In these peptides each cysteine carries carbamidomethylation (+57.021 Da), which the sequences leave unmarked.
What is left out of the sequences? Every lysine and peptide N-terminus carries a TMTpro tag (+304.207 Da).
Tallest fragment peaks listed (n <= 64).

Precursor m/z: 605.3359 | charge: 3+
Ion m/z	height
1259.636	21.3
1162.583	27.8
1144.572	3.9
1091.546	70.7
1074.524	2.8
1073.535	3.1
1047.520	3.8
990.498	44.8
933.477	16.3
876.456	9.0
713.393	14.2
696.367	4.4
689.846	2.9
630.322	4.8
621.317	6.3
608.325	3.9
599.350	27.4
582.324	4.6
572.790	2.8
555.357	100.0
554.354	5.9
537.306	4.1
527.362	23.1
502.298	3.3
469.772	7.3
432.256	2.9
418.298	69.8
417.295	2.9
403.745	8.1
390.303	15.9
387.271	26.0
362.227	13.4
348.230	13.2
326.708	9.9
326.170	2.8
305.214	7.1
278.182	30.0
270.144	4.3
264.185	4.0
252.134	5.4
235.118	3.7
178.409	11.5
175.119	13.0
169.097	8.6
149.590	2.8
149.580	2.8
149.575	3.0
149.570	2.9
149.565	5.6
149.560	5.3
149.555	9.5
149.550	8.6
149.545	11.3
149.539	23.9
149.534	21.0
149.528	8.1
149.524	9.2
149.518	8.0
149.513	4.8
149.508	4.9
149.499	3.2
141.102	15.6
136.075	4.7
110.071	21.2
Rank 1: IHPATGGYNPDLVR (very strong)
Mods: only the fixed ones | Explained intensity: 79%
Assignments:
555.357,b2
1091.546,y10
418.298,b1
990.498,y9
278.182,b2++
1162.583,y11
599.350,y5
387.271,y3
527.362,a2
1259.636,y12
110.071,imm. H
933.477,y8
390.303,a1
141.102,int PA-CO
713.393,y6
362.227,b4++
175.119,y1
326.708,b3++
876.456,y7
169.097,int PA
403.745,b5-H2O++
469.772,b7++
305.214,intact tag
621.317,y12-H2O++
252.134,int PAT-H2O
630.322,y12++
136.075,imm. Y
582.324,y5-NH3
696.367,y6-NH3
270.144,int PAT
608.325,b9++
1144.572,y11-H2O
235.118,int HP
502.298,y4
1073.535,y10-H2O
689.846,y13-H2O++
432.256,b6-H2O++
326.170,int PDL
572.790,y11-H2O++
1074.524,y10-NH3

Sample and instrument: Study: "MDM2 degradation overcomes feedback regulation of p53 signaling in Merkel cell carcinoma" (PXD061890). The biological source of the sample is Homo sapiens. Proteolysis: trypsin. Mass spectrometer Orbitrap Fusion Lumos, fragmentation HCD.